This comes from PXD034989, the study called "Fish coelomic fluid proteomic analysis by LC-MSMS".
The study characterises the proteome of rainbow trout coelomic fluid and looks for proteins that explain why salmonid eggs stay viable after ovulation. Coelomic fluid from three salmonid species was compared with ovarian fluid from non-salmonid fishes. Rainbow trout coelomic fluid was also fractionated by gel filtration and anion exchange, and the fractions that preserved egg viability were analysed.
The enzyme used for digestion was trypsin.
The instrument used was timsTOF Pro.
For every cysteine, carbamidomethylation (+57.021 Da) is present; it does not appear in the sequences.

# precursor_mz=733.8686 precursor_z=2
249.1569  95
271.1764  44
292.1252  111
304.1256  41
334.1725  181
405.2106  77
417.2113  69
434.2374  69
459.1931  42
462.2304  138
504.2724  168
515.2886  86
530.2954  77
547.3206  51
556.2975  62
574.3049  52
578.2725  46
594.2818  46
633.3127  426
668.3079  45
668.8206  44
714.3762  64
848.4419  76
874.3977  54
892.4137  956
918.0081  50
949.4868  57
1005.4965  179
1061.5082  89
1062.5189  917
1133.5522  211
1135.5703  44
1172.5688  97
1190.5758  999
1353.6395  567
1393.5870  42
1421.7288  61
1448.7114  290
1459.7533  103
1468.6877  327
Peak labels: a2 (249.1569), y2-NH3 (271.1764), YGA internal (292.1252), b3 (334.1725), b4 (405.2106), a5 (434.2374), b5 (462.2304), y4 (504.2724), y5 (633.3127), y6-H2O (714.3762), y7-H2O (874.3977), y7 (892.4137), y8 (1005.4965), y9 (1062.5189), y10 (1133.5522), y11-H2O (1172.5688), y11 (1190.5758), y12 (1353.6395)
Leading candidate: IYGAGLCVESELR
Chance of being right: 0.99
Modified residues: only the fixed ones
Error: -0.6 ppm
Share of listed intensity explained: 75%
Bond coverage: 8 of 12
Residues the ladder does not order: C7-V8, S10-R13